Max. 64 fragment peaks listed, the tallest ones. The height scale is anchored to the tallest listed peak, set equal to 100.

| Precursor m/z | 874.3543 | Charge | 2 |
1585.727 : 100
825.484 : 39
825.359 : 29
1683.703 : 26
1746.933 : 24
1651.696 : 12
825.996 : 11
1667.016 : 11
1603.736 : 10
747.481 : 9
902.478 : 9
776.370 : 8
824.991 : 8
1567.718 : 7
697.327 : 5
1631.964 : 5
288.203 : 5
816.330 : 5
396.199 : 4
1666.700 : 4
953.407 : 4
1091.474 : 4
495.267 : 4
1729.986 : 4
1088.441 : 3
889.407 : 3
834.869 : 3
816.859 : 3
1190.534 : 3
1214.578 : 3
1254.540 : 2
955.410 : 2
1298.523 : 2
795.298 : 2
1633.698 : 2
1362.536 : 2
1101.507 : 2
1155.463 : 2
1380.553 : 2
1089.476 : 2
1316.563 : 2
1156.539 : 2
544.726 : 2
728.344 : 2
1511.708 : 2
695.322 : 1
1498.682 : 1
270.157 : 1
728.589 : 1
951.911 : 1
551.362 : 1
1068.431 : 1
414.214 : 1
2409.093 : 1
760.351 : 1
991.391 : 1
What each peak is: 270.157 -> b2, 288.203 -> y2, 396.199 -> b4-H3PO4, 495.267 -> b5-H3PO4, 695.322 -> y5, 697.327 -> b7-H3PO4, 795.298 -> b7, 825.359 -> prec-H3PO4^2, 889.407 -> y7-CH4SO, 953.407 -> y7, 955.410 -> b9-H3PO4, 1068.431 -> y8, 1091.474 -> y9-CH4SO, 1155.463 -> y9, 1190.534 -> y10-CH4SO, 1254.540 -> y10, 1362.536 -> b12-H3PO4
Match: [Acetyl]-ARGS[Phospho]VSDEEM[Oxidation]MELR - leaning; or [Acetyl]-ARGS[Phospho]VSDEEMM[Oxidation]ELR - doubtful
Taxon: Homo sapiens | Neutral mass: 1746.694 Da

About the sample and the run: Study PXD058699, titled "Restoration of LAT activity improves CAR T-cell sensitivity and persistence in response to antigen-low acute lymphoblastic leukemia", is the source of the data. Sampled organism(s): Homo sapiens. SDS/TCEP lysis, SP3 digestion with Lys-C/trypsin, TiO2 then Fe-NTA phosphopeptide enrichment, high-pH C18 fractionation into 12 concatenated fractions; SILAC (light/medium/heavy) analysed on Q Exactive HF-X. The protein sample was treated with trypsin for digestion. Instrument = Q Exactive HF-X. Fragment peaks have been charge-reduced to 1+ wherever their charge could be determined.